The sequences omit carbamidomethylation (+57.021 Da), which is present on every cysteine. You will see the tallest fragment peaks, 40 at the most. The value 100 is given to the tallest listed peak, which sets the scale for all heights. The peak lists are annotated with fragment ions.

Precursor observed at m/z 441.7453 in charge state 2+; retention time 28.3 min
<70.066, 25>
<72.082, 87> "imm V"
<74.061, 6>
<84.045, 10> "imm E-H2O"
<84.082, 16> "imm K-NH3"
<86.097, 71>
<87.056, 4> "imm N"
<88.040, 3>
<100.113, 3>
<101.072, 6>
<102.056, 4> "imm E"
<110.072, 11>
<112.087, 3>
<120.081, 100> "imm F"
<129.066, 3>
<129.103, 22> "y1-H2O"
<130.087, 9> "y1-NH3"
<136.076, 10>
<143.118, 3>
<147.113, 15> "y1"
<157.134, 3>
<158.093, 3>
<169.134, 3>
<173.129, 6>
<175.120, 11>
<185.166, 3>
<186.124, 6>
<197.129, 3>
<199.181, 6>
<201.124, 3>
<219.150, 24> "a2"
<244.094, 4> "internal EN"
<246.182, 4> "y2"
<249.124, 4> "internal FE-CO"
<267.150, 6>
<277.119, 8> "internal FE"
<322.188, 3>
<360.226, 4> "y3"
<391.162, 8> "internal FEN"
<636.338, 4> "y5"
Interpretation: VFFENVK [very strong]
Modified residues: none | Chemical formula: C43H63N9O11 | Precursor mass error: +12.8 ppm | Matched intensity: 62% | Cleavages seen: 4 of 6 | Protein: Periaxin (A0A286XX21) | Residues: 70-76 | Taxon: Cavia porcellus

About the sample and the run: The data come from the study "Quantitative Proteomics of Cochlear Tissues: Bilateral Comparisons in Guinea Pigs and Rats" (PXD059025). The study's record names Rattus norvegicus and Cavia porcellus. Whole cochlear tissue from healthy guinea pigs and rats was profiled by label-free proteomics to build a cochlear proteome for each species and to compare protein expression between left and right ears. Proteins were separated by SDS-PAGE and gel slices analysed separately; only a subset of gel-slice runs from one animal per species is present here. Sample conditions: run type: fraction series; material: cochlea (whole tissue); health: healthy; extract: SDS-PAGE in-gel trypsin digest; fraction: gel slice 2. Digestion of the proteins employed trypsin. Fragmentation was carried out by HCD, with Q Exactive as the instrument.